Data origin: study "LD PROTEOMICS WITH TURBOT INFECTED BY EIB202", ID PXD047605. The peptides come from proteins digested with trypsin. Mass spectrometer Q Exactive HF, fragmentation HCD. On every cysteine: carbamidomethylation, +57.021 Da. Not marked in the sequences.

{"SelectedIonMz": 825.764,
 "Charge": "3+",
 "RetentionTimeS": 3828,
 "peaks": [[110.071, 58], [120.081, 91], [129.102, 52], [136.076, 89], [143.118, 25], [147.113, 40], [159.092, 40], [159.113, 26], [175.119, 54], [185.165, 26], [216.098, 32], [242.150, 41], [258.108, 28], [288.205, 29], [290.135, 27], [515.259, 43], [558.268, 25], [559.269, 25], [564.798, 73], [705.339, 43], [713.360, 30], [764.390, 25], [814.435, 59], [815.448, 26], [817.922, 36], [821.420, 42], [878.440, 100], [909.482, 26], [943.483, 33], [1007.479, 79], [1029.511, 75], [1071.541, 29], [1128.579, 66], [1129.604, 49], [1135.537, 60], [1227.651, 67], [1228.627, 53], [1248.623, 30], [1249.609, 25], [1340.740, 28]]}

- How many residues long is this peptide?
  22 residues in total.

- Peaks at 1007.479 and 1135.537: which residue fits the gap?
  Gap of 128.058 observed, consistent with residue mass 128.059 for glutamine (Q).

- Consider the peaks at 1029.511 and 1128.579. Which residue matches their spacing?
  Gap 99.068: valine (V), residue mass 99.068.

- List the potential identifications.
  SVYAHFPINVVIQEGGTM(+15.99)VEIR (confidence 0.99)

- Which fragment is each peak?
  imm H = 110.071, imm F = 120.081, imm Y = 136.076, a2 = 159.113, y1 = 175.119, int(GGT) = 216.098, int(IQ) = 242.150, int(QE) = 258.108, y2 = 288.205, b9++ = 515.259, b5 = 558.268, y10-H2O++ = 559.269, b10++ = 564.798, b6 = 705.339, y6 = 764.390, y7 = 821.420, y8 = 878.440, y9-CH4SO = 943.483, y9 = 1007.479, b9 = 1029.511, y10-CH4SO = 1071.541, b10 = 1128.579, y10 = 1135.537, b11 = 1227.651, y11 = 1248.623, b12 = 1340.740

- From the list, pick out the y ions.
  y1, y2, y6, y7, y8, y9, y10 and y11.

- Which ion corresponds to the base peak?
  m/z 878.440 is assigned as y8, that is, the last 8 residues (GGTMVEIR), charge 1+.

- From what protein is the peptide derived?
  Large ribosomal subunit protein uL6 (RPL9, A0A8D3AFH2), residues 97 to 118; number of other genes with the same peptide: 1.

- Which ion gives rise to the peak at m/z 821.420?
  That peak, m/z 821.420, is y7: the last 7 residues (GTMVEIR), charge 1+.